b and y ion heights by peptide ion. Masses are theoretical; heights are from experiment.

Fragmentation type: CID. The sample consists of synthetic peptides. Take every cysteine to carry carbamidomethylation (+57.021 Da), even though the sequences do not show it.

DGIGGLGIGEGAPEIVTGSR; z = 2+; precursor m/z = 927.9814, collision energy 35
262.151 (1) (y2)
286.140 (1) (b3)
319.172 (3) (y3)
343.161 (1) (b4)
400.183 (1) (b5)
420.220 (13) (y4)
513.267 (7) (b6)
519.289 (15) (y5)
558.288 (1) (y11 2+)
570.288 (4) (b7)
586.799 (1) (y12 2+)
632.373 (8) (y6)
643.341 (1) (y13 2+)
671.852 (1) (y14 2+)
683.372 (16) (b8)
728.394 (4) (y15 2+)
740.394 (3) (b9)
756.904 (6) (y16 2+)
761.415 (2) (y7)
785.415 (18) (y17 2+)
841.957 (6) (y18 2+)
858.468 (98) (y8)
869.436 (14) (b10)
870.468 (7) (y19 2+)
926.458 (1) (b11)
929.505 (1) (y9)
986.527 (52) (y10)
997.495 (29) (b12)
1094.548 (1) (b13)
1115.569 (17) (y11)
1172.591 (100) (y12)
1223.590 (4) (b14)
1285.675 (12) (y13)
1336.674 (8) (b15)
1342.696 (35) (y14)
1435.743 (10) (b16)
1455.780 (2) (y15)
1512.802 (1) (y16)
1536.790 (3) (b17)
1569.823 (1) (y17)
1593.812 (1) (b18)
1680.844 (1) (b19)
1682.907 (1) (y18)

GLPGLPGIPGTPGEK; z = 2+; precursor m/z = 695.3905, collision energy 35
268.166 (3) (b3)
276.155 (1) (y2)
325.187 (3) (b4)
333.177 (1) (y3)
343.179 (1) (y7 2+)
399.721 (1) (y8 2+)
428.232 (1) (y9 2+)
430.230 (4) (y4)
438.271 (31) (b5)
476.759 (2) (y10 2+)
531.277 (1) (y5)
533.301 (1) (y11 2+)
535.324 (3) (b6)
588.299 (1) (y6)
592.345 (1) (b7)
610.338 (100) (y13 2+)
666.880 (1) (y14 2+)
685.352 (17) (y7)
705.429 (9) (b8)
798.436 (1) (y8)
802.482 (1) (b9)
855.457 (1) (y9)
859.504 (1) (b10)
952.510 (61) (y10)
960.551 (3) (b11)
1057.604 (1) (b12)
1065.594 (1) (y11)
1114.625 (1) (b13)
1122.615 (1) (y12)
1219.668 (1) (y13)
1243.668 (1) (b14)

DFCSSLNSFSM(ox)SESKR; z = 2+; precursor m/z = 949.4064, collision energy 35
263.103 (1) (b2)
303.214 (1) (y2)
390.246 (12) (y3)
423.133 (12) (b3)
494.232 (1) (y8 2+)
510.165 (2) (b4)
519.289 (5) (y4)
537.748 (1) (y9 2+)
594.769 (2) (y10 2+)
597.197 (3) (b5)
606.321 (16) (y5)
651.311 (3) (y11 2+)
694.827 (8) (y12 2+)
710.281 (6) (b6)
738.343 (9) (y13 2+)
753.356 (8) (y6)
818.359 (30) (y14 2+)
824.324 (5) (b7)
840.388 (38) (y7)
891.893 (100) (y15 2+)
911.356 (8) (b8)
987.456 (21) (y8)
1058.425 (4) (b9)
1074.488 (36) (y9)
1145.457 (2) (b10)
1188.531 (46) (y10)
1292.492 (1) (b11)
1301.615 (15) (y11)
1379.524 (1) (b12)
1388.647 (11) (y12)
1475.679 (12) (y13)
1508.567 (2) (b13)
1595.599 (1) (b14)
1635.710 (1) (y14)
1723.694 (2) (b15)

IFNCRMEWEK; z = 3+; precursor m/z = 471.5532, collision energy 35
138.581 (1) (y2 2+)
147.113 (1) (y1)
231.621 (1) (y3 2+)
261.160 (8) (b2)
276.155 (1) (y2)
296.142 (1) (y4 2+)
346.171 (1) (b5 2+)
361.663 (1) (y5 2+)
375.203 (3) (b3)
411.691 (1) (b6 2+)
439.713 (1) (y6 2+)
462.235 (3) (y3)
519.728 (4) (y7 2+)
535.233 (1) (b4)
569.252 (1) (b8 2+)
576.750 (100) (y8 2+)
591.277 (1) (y4)
633.773 (1) (b9 2+)
650.284 (65) (y9 2+)
691.334 (1) (b5)
722.318 (1) (y5)
822.375 (1) (b6)
878.419 (1) (y6)
951.418 (1) (b7)
1038.450 (1) (y7)
1137.497 (1) (b8)

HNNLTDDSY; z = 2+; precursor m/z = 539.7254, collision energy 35
182.081 (34) (y1)
240.122 (1) (b4 2+)
252.109 (1) (b2)
269.113 (19) (y2)
290.646 (1) (b5 2+)
348.159 (1) (b6 2+)
366.152 (7) (b3)
384.140 (8) (y3)
405.672 (1) (b7 2+)
449.188 (37) (b8 2+)
479.236 (41) (b4)
499.167 (19) (y4)
580.284 (38) (b5)
600.215 (25) (y5)
695.311 (18) (b6)
713.299 (2) (y6)
810.338 (34) (b7)
827.342 (1) (y7)
897.370 (100) (b8)
941.385 (1) (y8)

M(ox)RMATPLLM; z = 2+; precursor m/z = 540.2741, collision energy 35
263.142 (11) (y2)
304.138 (1) (b5 2+)
304.144 (1) (b2)
376.226 (2) (y3)
409.207 (8) (b7 2+)
435.184 (1) (b3)
465.749 (100) (b8 2+)
466.756 (13) (y8 2+)
473.279 (28) (y4)
506.221 (3) (b4)
574.327 (2) (y5)
607.269 (28) (b5)
645.364 (1) (y6)
704.322 (1) (b6)
776.404 (1) (y7)
817.406 (17) (b7)
930.490 (12) (b8)
932.506 (4) (y8)

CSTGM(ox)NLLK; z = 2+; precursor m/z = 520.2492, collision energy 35
147.113 (4) (y1)
244.166 (6) (y4 2+)
248.070 (33) (b2)
260.197 (31) (y2)
317.683 (3) (y5 2+)
346.194 (4) (y6 2+)
349.118 (15) (b3)
373.281 (14) (y3)
396.718 (13) (y7 2+)
406.139 (10) (b4)
440.234 (7) (y8 2+)
487.324 (58) (y4)
553.174 (7) (b5)
634.359 (13) (y5)
667.217 (7) (b6)
691.381 (54) (y6)
780.302 (14) (b7)
792.428 (100) (y7)
879.460 (12) (y8)
893.386 (24) (b8)

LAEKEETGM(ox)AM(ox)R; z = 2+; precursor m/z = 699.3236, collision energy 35
314.171 (11) (b3)
322.154 (11) (y2)
393.191 (13) (y3)
429.714 (1) (b8 2+)
442.266 (24) (b4)
540.227 (8) (y4)
542.742 (50) (y9 2+)
571.309 (58) (b5)
597.248 (52) (y5)
607.263 (91) (y10 2+)
642.782 (22) (y11 2+)
700.351 (5) (b6)
801.399 (28) (b7)
827.339 (100) (y7)
858.420 (7) (b8)
956.381 (98) (y8)
1005.456 (7) (b9)
1076.493 (6) (b10)
1084.476 (9) (y9)
1213.519 (6) (y10)
1223.528 (17) (b11)

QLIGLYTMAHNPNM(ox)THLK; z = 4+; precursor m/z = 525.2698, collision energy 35
199.132 (2) (y3 2+)
242.150 (6) (b2)
253.799 (1) (y6 3+)
260.197 (3) (y2)
286.150 (1) (y7 3+)
323.173 (3) (y5 2+)
324.164 (1) (y8 3+)
355.234 (3) (b3)
369.850 (2) (y9 3+)
380.195 (1) (y6 2+)
393.529 (4) (y10 3+)
397.256 (5) (y3)
412.255 (7) (b4)
428.721 (25) (y7 2+)
437.210 (16) (y11 3+)
470.892 (30) (y12 3+)
485.742 (7) (y8 2+)
498.303 (25) (y4)
554.272 (20) (y9 2+)
562.941 (15) (y14 3+)
589.790 (40) (y10 2+)
613.627 (22) (b16 3+)
645.339 (14) (y5)
651.322 (5) (b17 3+)
655.311 (53) (y11 2+)
657.338 (17) (y17 3+)
670.345 (21) (b12 2+)
688.403 (17) (b6)
705.834 (100) (y12 2+)
727.366 (1) (b13 2+)
759.382 (1) (y6)
787.366 (29) (y13 2+)
789.451 (4) (b7)
843.908 (2) (y14 2+)
851.408 (1) (b15 2+)
856.435 (6) (y7)
872.419 (7) (y15 2+)
920.491 (1) (b8)
928.961 (1) (y16 2+)
970.477 (2) (y8)
985.503 (1) (y17 2+)
991.528 (1) (b9)
1242.630 (1) (b11)